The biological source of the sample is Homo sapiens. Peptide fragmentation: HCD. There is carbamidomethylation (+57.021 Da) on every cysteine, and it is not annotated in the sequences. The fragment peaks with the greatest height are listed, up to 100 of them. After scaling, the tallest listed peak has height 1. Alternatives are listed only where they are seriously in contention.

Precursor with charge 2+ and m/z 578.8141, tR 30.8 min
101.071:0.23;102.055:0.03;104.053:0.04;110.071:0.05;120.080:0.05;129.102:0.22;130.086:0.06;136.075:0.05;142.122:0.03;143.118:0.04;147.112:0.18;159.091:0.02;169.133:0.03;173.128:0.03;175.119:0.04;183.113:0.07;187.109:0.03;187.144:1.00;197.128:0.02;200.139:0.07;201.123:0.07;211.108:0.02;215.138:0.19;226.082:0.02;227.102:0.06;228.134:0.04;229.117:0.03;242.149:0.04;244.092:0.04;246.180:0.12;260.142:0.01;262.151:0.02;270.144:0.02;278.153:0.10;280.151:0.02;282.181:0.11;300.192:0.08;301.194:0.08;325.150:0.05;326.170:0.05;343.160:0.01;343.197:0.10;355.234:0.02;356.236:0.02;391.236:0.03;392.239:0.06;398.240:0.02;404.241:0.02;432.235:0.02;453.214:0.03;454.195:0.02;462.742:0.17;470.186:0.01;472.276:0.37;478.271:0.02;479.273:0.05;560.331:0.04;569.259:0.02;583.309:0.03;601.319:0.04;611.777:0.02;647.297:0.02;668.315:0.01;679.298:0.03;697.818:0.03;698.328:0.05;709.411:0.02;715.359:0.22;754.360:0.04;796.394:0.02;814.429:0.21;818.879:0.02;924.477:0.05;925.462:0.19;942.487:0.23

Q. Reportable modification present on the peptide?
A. None.

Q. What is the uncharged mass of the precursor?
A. (m/z − 1.00728) × 2 = 1155.614 Da.

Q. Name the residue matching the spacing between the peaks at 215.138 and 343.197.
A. A gap of 128.059 fits glutamine (Q), residue mass 128.059.

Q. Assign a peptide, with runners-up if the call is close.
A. TIQVNEPEVK (99%)

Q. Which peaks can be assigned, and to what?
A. 147.112 [y1], 246.180 [y2], 472.276 [y4], 601.319 [y5], 715.359 [y6], 814.429 [y7], 942.487 [y8], 215.138 [b2], 343.197 [b3], 129.102 [y1-H2O], 130.086 [y1-NH3], 583.309 [y5-H2O], 698.328 [y6-NH3], 924.477 [y8-H2O], 925.462 [y8-NH3], 462.742 [y8-H2O²⁺], 197.128 [b2-H2O], 326.170 [b3-NH3], 187.144 [a2], 200.139 [int(QV-CO)], 201.123 [int(EV-CO)], 211.108 [int(EV-H2O)], 226.082 [int(NE-H2O)], 227.102 [int(EP)], 228.134 [int(QV)], 229.117 [int(EV)], 242.149 [int(IQ)], 244.092 [int(NE)], 325.150 [int(VNE-H2O)], 343.160 [int(VNE)], 470.186 [int(NEPE)], 101.071 [imm(Q)], 102.055 [imm(E)]